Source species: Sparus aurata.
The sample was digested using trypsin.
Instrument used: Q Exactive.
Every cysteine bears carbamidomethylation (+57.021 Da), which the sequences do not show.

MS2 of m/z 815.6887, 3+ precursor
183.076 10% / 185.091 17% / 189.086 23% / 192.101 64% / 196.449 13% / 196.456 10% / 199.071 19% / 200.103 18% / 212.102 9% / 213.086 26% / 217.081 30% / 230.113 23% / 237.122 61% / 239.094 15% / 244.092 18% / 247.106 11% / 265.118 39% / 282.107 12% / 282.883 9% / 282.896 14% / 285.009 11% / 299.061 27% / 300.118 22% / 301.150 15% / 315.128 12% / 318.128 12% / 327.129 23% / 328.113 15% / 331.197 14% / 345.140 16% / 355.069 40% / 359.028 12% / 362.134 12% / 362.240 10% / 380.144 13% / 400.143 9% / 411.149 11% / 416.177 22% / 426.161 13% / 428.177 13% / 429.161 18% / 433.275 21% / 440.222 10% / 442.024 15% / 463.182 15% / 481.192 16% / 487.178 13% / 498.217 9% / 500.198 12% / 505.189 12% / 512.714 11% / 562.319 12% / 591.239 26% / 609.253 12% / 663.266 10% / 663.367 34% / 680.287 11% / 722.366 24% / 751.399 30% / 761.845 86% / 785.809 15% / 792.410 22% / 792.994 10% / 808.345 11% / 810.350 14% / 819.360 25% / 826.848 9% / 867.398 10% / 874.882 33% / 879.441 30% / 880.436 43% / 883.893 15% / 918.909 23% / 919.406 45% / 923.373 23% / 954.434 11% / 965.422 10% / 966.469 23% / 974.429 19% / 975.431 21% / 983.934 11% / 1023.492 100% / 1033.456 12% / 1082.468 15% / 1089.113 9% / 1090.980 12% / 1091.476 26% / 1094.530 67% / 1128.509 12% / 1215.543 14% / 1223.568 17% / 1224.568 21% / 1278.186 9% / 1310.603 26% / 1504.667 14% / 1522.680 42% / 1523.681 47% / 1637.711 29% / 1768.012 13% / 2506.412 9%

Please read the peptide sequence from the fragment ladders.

For the precursor at m/z 815.6887 in charge state 3+, the neutral mass is 2444.044 Da.

The y-ion series, read from the C-terminus, with a start of 19.018 (water plus a proton):
y 362.240: +343.222 = residues left unassigned
y 433.275: +71.035 = A
y 562.319: +129.044 = E
y 663.367: +101.048 = T
y 792.410: +129.043 = E
y 879.441: +87.031 = S
y 966.469: +87.028 = S
y 1023.492: +57.023 = G
y 1094.530: +71.038 = A
y 1223.568: +129.038 = E
y 1310.603: +87.035 = S
y 1522.680: +212.077 = perhaps D + P (order unknown)
y 1637.711: +115.031 = D
Last y -> MH+ (whole peptide): 807.34 = residues left unassigned

Starting from a proton (1.007), the b series reads from the N-terminus:
b2 265.118: +264.111 = perhaps T + Y (order unknown)
b3 380.144: +115.026 = D
b4 481.192: +101.048 = T
b5 609.253: +128.061 = Q
b6 680.287: +71.034 = A
b7 808.345: +128.058 = Q
b8 923.373: +115.028 = D

Partial sequence: <gap 264.111>DTQAQD<gap 212.077>SEAGSSETEA<gap 343.222>.

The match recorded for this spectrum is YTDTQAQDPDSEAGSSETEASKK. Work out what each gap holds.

- YT: calculated 264.111, observed 264.111
- PD: calculated 212.080, observed 212.077
- SKK: calculated 343.222, observed 343.222
Total: 2444.046 Da calculated, 2444.044 Da from the precursor.

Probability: 0.99
Explained peaks: 362.240 -> y3; 433.275 -> y4; 562.319 -> y5; 663.367 -> y6; 792.410 -> y7; 879.441 -> y8; 440.222 -> y8++; 966.469 -> y9; 1023.492 -> y10; 1094.530 -> y11; 1223.568 -> y12; 1310.603 -> y13; 1522.680 -> y15; 761.845 -> y15++; 1637.711 -> y16; 819.360 -> y16++; 918.909 -> y18++; 1033.456 -> y20++; 1090.980 -> y21++; 265.118 -> b2; 380.144 -> b3; 481.192 -> b4; 609.253 -> b5; 680.287 -> b6; 808.345 -> b7; 923.373 -> b8; 1504.667 -> y15-H2O; 810.350 -> y16-H2O++; 874.882 -> y17-NH3++; 974.429 -> y19-NH3++; 1082.468 -> y21-NH3++; 247.106 -> b2-H2O; 362.134 -> b3-H2O; 463.182 -> b4-H2O; 591.239 -> b5-H2O; 663.266 -> b6-NH3; 237.122 -> a2; 185.091 -> int. DP-CO; 189.086 -> int. TD-CO; 199.071 -> int. TD-H2O; 200.103 -> int. QA; 212.102 -> int. TQ-H2O; 213.086 -> int. DP; 217.081 -> int. TD; 230.113 -> int. TQ; 244.092 -> int. QD; 282.107 -> int. PDS-H2O; 300.118 -> int. PDS; 301.150 -> int. TQA; 315.128 -> int. AQD; 318.128 -> int. TDT; 327.129 -> int. DTQ-H2O; 328.113 -> int. DPD; 345.140 -> int. DTQ; 416.177 -> int. DTQA; 429.161 -> int. PDSE; 500.198 -> int. PDSEA; 919.406 -> y18++ iso1; 1091.476 -> y21++ iso1; 1224.568 -> y12 iso1; 1523.681 -> y15 iso1